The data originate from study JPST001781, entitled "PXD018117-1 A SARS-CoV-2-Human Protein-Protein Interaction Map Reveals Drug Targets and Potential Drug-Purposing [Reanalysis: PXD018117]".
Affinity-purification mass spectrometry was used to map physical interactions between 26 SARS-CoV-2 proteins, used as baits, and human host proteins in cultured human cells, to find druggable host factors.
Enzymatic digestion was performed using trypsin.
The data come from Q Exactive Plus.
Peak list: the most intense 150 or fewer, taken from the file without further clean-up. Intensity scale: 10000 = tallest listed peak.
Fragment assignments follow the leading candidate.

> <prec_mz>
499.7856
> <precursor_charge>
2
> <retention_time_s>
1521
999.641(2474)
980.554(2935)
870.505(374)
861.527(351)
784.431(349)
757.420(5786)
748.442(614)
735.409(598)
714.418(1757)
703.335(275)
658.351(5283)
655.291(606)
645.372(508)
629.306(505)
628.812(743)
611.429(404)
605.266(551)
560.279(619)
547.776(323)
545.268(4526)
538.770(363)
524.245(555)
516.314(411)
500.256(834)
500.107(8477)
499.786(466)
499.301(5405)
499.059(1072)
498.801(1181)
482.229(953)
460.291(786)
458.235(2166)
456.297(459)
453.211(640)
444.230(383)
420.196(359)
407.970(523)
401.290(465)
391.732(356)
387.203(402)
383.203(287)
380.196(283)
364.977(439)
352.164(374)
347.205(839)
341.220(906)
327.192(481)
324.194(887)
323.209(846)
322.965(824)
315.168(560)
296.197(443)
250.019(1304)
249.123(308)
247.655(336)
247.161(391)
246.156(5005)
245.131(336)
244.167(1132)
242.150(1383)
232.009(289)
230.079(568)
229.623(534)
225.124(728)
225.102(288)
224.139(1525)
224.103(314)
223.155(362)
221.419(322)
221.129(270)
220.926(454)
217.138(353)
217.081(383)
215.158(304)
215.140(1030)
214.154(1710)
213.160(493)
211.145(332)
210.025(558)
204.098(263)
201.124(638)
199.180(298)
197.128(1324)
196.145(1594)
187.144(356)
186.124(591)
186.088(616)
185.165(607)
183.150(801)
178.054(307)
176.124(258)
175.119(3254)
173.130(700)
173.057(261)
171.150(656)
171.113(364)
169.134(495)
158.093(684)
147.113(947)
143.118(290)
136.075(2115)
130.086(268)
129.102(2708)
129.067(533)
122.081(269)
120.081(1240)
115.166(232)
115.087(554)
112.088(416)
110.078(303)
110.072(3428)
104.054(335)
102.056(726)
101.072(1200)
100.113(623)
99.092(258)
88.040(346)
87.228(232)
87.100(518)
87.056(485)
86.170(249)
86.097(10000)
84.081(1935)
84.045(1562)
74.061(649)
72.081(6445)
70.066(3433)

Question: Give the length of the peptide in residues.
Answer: 9 amino acid residues.

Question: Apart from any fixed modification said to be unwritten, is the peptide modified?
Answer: None.

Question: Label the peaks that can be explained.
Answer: 70.066 [imm P], 72.081 [imm V], 84.045 [imm Q-NH3], 86.097 [imm L/I], 87.100 [imm L/I M+1], 88.040 [imm D], 101.072 [a1], 112.088 [imm R-NH3], 158.093 [y1-NH3], 173.130 [int(LS-CO)], 175.119 [y1], 176.124 [y1 M+1], 185.165 [int(LV-CO)], 201.124 [int(LS)], 213.160 [int(LV)], 214.154 [a2], 215.158 [a2 M+1], 224.139 [b2-H2O], 225.124 [b2-NH3], 229.623 [y4++], 242.150 [b2], 246.156 [y2], 247.161 [y2 M+1], 323.209 [b3-H2O], 324.194 [b3-NH3], 341.220 [b3], 458.235 [y4], 499.786 [prec++], 545.268 [y5], 658.351 [y6], 735.409 [b7-H2O], 757.420 [y7], 870.505 [y8]

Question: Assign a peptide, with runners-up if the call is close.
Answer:
1. QLVLSPDAR (confident)

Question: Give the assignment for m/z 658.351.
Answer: The signal at m/z 658.351 corresponds to y6, namely the last 6 residues (LSPDAR), charge 1+.

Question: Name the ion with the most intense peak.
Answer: m/z 86.097 = imm L/I; the immonium ion of leucine or isoleucine.